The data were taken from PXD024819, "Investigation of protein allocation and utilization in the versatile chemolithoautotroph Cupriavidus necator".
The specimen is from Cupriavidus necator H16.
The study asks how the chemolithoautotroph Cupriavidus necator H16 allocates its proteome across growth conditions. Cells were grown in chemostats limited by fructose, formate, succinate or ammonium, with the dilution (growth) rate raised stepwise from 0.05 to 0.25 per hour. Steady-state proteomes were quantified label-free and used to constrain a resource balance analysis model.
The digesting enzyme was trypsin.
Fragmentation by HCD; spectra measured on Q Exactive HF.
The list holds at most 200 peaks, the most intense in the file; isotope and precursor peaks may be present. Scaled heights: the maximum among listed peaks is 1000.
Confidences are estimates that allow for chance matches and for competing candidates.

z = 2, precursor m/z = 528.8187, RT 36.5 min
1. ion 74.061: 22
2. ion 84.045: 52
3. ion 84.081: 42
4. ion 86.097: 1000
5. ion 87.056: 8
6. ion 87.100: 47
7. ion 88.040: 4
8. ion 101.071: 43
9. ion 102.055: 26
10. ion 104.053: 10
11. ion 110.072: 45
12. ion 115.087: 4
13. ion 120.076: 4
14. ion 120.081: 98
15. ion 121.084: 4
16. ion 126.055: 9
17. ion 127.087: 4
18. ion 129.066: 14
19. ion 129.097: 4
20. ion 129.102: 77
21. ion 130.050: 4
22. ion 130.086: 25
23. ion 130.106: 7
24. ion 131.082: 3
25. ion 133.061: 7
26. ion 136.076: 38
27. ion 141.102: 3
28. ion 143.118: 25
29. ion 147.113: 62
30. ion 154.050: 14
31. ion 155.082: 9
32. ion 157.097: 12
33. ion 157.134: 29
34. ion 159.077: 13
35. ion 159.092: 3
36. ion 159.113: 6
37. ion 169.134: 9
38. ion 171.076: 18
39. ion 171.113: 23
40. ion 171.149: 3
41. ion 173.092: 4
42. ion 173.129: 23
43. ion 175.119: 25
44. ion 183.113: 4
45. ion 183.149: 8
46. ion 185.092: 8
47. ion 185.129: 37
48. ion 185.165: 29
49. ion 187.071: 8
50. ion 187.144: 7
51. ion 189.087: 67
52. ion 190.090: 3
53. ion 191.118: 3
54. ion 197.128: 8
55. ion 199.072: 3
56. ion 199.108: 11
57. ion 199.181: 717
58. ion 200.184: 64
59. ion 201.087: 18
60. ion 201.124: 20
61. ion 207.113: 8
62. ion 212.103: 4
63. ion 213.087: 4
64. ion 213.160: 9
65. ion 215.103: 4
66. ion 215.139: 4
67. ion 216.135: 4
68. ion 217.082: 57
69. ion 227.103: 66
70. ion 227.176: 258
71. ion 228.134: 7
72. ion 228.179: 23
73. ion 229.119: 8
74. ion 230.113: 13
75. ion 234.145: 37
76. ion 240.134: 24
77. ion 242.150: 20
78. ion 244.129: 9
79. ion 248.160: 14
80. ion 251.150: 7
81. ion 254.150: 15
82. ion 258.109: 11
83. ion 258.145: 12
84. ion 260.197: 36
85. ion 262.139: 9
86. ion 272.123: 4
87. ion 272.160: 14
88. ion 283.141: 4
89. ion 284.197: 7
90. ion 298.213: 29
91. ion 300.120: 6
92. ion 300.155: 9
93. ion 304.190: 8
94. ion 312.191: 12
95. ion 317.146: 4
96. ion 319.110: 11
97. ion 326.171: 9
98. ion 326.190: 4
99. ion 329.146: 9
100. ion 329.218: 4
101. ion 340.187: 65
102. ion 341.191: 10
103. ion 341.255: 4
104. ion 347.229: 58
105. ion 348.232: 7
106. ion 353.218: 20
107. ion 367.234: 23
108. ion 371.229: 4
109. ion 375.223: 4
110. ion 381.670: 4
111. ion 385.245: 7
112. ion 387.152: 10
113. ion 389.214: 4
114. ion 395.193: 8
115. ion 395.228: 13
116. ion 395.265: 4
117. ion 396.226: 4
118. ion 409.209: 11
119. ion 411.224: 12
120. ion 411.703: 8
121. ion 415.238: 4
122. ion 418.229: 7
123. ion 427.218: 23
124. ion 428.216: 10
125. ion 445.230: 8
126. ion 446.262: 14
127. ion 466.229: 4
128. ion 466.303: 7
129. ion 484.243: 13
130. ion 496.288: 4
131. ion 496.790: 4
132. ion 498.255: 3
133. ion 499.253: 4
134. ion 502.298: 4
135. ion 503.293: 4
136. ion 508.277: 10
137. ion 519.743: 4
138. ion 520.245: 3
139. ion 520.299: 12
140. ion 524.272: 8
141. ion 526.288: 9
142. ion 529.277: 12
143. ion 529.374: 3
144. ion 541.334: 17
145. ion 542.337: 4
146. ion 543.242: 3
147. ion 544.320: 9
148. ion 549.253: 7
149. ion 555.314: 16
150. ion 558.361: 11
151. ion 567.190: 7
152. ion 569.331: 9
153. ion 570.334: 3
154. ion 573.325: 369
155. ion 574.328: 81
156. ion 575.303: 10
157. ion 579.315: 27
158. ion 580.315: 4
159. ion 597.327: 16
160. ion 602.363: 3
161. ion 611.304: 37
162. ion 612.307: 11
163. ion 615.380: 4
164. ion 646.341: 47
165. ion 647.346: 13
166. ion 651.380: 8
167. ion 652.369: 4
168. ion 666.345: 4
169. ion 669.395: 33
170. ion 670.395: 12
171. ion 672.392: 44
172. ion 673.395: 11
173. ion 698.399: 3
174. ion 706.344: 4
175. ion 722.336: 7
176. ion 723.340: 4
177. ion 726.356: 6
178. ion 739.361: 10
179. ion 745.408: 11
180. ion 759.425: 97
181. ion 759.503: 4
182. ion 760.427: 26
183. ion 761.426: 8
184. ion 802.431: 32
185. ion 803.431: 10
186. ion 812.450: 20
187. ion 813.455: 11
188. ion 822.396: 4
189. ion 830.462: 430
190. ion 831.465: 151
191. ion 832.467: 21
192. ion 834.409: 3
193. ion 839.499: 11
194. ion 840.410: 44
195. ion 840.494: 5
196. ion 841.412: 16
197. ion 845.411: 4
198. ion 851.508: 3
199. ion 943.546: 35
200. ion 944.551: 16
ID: IIASVPEISK
Confidence in the match: almost certain
Cleavages seen: 8 of 9
Species: Cupriavidus necator
Measured neutral mass: 1055.623 Da
Residues the ladder does not order: P6-E7
Fragment ions: 147.113 [y1+], 234.145 [y2+], 347.229 [y3+], 573.325 [y5+], 672.392 [y6+], 759.425 [y7+], 830.462 [y8+], 943.546 [y9+], 227.176 [b2+], 298.213 [b3+], 385.245 [b4+], 129.102 [y1-H2O+], 130.086 [y1-NH3+], 216.135 [y2-H2O+], 329.218 [y3-H2O+], 555.314 [y5-H2O+], 812.450 [y8-H2O+], 367.234 [b4-H2O+], 466.303 [b5-H2O+], 199.181 [a2+], 131.082 [int. AS-CO], 157.134 [int. IA-CO], 159.077 [int. AS], 169.134 [int. VP-CO], 173.129 [int. IS-CO], 183.113 [int. IS-H2O], 185.129 [int. IA], 197.128 [int. VP], 199.108 [int. PE-CO], 201.124 [int. IS], 227.103 [int. PE], 240.134 [int. ASV-H2O], 254.150 [int. IAS-H2O], 258.145 [int. ASV], 272.160 [int. IAS], 326.171 [int. VPE], 340.187 [int. PEI], 371.229 [int. IASV], 427.218 [int. PEIS], 84.045 [imm(E-H2O)], 84.081 [imm(K-NH3)], 86.097 [imm(L/I)], 102.055 [imm(E)], 87.100 [imm(L/I) iso1], 130.106 [y1-H2O+ iso1], 200.184 [a2+ iso1], 228.179 [b2+ iso1], 341.191 [int. PEI iso1], 348.232 [y3+ iso1], 574.328 [y5+ iso1], 673.395 [y6+ iso1], 760.427 [y7+ iso1], 761.426 [y7+ iso2], 813.455 [y8-H2O+ iso1], 831.465 [y8+ iso1], 832.467 [y8+ iso2], 944.551 [y9+ iso1]
Another precursor seems to contribute: KIVAEQLGVAEADIK, charge 3, m/z 528.64; its peaks: 260.197 [y2+], 341.255 [b3+], 375.223 [y3+], 446.262 [y4+], 541.334 [b5+], 575.303 [y5+], 646.341 [y6+], 669.395 [b6+], 745.408 [y7+], 802.431 [y8+], 839.499 [b8+]